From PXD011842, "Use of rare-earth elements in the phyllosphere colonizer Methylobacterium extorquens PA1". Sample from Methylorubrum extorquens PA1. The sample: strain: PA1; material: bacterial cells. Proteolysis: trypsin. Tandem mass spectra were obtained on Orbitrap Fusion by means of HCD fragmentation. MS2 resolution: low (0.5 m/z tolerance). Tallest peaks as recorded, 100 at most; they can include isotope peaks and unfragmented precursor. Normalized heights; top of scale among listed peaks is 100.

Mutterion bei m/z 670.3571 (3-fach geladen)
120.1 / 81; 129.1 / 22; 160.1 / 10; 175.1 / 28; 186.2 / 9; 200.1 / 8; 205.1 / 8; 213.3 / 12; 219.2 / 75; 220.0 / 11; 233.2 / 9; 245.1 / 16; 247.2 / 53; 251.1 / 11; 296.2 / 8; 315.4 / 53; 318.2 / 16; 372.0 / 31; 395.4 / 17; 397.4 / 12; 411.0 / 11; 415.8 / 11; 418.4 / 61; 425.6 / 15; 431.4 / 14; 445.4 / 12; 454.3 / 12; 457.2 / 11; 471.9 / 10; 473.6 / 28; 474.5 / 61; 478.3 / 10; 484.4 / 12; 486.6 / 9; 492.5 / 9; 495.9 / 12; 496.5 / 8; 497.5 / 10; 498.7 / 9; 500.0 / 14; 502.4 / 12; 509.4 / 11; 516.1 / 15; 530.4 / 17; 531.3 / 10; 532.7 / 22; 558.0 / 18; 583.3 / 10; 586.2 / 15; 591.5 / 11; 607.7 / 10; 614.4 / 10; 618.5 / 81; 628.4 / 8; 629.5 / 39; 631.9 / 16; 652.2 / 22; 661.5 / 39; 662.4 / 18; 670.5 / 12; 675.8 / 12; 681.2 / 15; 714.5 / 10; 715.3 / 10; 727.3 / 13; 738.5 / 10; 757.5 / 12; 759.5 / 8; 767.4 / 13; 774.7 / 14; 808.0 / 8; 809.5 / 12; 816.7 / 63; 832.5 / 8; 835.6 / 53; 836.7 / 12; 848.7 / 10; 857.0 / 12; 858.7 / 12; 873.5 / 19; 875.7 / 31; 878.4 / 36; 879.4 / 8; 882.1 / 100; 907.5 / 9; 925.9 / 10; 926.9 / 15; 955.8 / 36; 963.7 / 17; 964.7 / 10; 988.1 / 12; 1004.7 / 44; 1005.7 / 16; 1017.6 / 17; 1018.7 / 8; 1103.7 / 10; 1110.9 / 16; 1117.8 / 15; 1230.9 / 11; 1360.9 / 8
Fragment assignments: 175.1 -> y1 +R; 530.4 -> y4 +NLK; 661.5 -> y5 +M; 774.7 -> y6 +L; 875.7 -> y7 +T; 1004.7 -> y8 +E; 1117.8 -> y9 +L; 1230.9 -> y10 +L; 454.3 -> y11^3 +E; 816.7 -> y14^2 +TGN; 882.1 -> y15^2 +M; 955.8 -> y16^2 +F; 247.2 -> b2 +VF; 618.5 -> b11^2; 219.2 -> a2; 120.1 -> imm F; 662.4 -> y5 iso1
Shortlist: {"VFMTGNELLETLMNLKR": "99%"}
Modifications: none
Elemental formula: C88H149N23O26S2
Mass error: +0.5 ppm
Explained intensity: 36%
Bond coverage: 12 of 16
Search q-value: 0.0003
Observed mass: 2008.049 Da